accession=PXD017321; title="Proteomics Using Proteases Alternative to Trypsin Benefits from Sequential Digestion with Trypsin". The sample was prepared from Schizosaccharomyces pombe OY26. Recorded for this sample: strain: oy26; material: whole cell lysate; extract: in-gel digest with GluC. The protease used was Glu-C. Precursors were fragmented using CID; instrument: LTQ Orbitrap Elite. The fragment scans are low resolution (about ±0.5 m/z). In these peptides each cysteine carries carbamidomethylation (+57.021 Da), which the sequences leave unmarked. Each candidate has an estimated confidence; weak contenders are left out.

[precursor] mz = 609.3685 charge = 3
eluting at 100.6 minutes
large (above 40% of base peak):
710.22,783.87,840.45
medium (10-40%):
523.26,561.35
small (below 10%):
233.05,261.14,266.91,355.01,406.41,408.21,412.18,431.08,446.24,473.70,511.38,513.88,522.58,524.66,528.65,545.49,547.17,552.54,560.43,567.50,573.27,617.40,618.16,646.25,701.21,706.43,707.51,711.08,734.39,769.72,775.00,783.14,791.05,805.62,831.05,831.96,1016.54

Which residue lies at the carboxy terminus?
Glutamate, written E.

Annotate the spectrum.
y2: 261.14
y3: 408.21
b9 2+: 511.38
b10 2+: 561.35
b11 2+: 617.40
b12 2+: 646.25
y6: 706.43
y6 isotope: 707.51
b13 2+: 710.22
b14 2+: 783.87
b15 2+: 840.45

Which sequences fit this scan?
VKRIQSVPLVIGQFLE
Conf.: 0.99

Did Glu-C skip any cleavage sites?
There are none.